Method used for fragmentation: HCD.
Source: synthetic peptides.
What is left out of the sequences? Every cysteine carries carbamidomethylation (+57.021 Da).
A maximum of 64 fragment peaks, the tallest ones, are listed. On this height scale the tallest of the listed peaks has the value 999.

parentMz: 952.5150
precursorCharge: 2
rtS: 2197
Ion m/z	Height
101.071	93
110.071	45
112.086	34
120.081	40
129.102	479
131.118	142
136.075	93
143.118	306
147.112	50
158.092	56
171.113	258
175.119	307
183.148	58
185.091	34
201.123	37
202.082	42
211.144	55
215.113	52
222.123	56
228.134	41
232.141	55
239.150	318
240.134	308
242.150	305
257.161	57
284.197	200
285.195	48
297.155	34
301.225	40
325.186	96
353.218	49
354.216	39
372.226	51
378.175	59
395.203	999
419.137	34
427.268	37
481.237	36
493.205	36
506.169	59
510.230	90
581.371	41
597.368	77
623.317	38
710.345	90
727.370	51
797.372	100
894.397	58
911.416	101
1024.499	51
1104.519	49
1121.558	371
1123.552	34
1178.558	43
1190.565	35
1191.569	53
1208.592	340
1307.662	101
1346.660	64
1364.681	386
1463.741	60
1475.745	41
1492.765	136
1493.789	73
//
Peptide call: GILQKGVSPLNSSIDYGR
Chance of being right: 99%
Molecular formula: C83H138N24O27; Intensity explained: 73%; Bond coverage: 16 of 17; Observed mass: 1903.015 Da; Order not fixed by the main ion series: G1-I2
Fragment ions: 175.119 = y1 | 232.141 = y2 | 395.203 = y3 | 510.230 = y4 | 623.317 = y5 | 710.345 = y6 | 797.372 = y7 | 911.416 = y8 | 1024.499 = y9 | 1121.558 = y10 | 1208.592 = y11 | 1307.662 = y12 | 1364.681 = y13 | 1492.765 = y14 | 171.113 = b2 | 284.197 = b3 | 597.368 = b6 | 158.092 = y1-NH3 | 215.113 = y2-NH3 | 378.175 = y3-NH3 | 493.205 = y4-NH3 | 894.397 = y8-NH3 | 1104.519 = y10-NH3 | 1190.565 = y11-H2O | 1191.569 = y11-NH3 | 1346.660 = y13-H2O | 1475.745 = y14-NH3 | 143.118 = a2 | 183.148 = internal-PL-CO | 185.091 = internal-SP | 201.123 = internal-SI | 202.082 = internal-NS | 211.144 = internal-PL | 228.134 = internal-LN | 242.150 = internal-LQ | 257.161 = internal-QK | 285.195 = internal-KGV | 325.186 = internal-PLN | 372.226 = internal-KGVS | 427.268 = internal-LQKG | 101.071 = immonium Q | 112.086 = immonium R-NH3 | 136.075 = immonium Y